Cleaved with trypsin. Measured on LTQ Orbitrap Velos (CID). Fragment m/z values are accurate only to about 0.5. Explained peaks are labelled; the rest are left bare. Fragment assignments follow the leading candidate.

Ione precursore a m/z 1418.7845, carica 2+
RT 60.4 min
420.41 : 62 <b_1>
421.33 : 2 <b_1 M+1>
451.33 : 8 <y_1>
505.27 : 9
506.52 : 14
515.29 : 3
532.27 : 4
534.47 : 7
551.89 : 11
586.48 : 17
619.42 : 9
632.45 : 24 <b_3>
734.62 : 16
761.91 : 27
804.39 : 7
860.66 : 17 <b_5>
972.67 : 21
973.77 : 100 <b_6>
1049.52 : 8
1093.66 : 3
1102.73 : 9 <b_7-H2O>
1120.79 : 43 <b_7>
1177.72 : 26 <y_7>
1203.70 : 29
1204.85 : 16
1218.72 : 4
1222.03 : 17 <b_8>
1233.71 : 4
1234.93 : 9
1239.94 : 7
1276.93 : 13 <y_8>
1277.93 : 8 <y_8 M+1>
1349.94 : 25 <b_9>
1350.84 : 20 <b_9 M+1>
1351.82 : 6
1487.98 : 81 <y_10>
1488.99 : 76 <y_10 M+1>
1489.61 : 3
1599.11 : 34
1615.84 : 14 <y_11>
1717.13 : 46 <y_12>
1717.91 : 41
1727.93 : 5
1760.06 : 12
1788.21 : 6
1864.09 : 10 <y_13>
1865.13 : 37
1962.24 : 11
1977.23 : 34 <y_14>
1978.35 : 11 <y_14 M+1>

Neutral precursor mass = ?
M = (m/z − 1.00728) × 2 = 2835.554 Da.

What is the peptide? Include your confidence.
[iTRAQ8plex]-DIVEVLFTQPNVELNQQNK[iTRAQ8plex] - confident

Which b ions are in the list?
b1, b3, b5, b6, b7, b8 and b9.